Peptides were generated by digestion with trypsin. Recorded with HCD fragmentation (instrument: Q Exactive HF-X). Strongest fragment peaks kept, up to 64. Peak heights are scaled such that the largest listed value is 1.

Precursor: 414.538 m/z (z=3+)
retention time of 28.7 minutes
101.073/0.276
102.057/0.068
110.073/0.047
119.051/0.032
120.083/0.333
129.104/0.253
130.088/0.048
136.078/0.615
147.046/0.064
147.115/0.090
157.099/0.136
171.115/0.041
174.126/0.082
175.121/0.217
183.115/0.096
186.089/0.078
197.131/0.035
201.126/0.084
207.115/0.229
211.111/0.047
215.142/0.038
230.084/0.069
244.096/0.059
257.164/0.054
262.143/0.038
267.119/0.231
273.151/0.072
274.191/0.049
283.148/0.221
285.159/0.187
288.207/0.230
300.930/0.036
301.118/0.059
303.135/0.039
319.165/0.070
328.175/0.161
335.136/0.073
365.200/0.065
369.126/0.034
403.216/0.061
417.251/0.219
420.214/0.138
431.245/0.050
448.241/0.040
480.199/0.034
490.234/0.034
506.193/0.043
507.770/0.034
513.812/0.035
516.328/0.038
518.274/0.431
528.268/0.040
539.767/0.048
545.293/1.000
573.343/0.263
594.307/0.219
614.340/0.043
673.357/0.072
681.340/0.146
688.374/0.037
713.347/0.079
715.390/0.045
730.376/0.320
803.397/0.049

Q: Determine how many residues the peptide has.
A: 10 residues long.

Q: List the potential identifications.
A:
  YM[+15.9949]KDN[+0.9840]GVEIR (99%)

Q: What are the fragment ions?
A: 102.057 = imm(E), 136.078 = imm(Y), 175.121 = y1, 288.207 = y2, 335.136 = b5 2+, 417.251 = y3, 490.234 = b4-CH4SO, 507.770 = y9-CH4SO 2+, 539.767 = y9 2+, 573.343 = y5, 688.374 = y6, 803.397 = y7